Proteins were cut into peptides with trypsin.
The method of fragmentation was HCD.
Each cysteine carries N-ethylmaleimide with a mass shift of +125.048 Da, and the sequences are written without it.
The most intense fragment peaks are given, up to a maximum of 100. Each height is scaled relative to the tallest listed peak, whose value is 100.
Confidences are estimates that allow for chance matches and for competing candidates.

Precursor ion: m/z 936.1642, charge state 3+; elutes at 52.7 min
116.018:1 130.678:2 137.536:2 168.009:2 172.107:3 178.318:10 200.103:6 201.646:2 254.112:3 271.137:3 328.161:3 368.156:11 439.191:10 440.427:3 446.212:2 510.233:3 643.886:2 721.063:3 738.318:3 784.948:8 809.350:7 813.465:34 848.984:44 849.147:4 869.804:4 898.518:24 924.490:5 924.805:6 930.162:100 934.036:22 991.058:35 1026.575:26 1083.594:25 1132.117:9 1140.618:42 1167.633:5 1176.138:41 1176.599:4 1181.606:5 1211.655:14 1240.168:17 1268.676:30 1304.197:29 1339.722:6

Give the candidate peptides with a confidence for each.
QAAGGAANNANAVAGPANLRAPAAVAPPAPR
Posterior probability: 0.99
Competing matches: none in contention

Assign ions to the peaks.
172.107	y3(2+)
643.886	y13(2+)
784.948	y16(2+)
813.465	y17(2+)
848.984	y18(2+)
898.518	y19(2+)
934.036	y20(2+)
991.058	y21(2+)
1026.575	y22(2+)
1083.594	y23(2+)
1140.618	y24(2+)
1176.138	y25(2+)
1211.655	y26(2+)
1240.168	y27(2+)
1268.676	y28(2+)
1304.197	y29(2+)
869.804	y29(3+)
1339.722	y30(2+)
200.103	b2
271.137	b3
328.161	b4
1167.633	y25-17(2+)
254.112	b3-17
368.156	b5-17
439.191	b6-17
510.233	b7-17
738.318	b9-17
809.350	b10-17
930.162	prec-18(3+)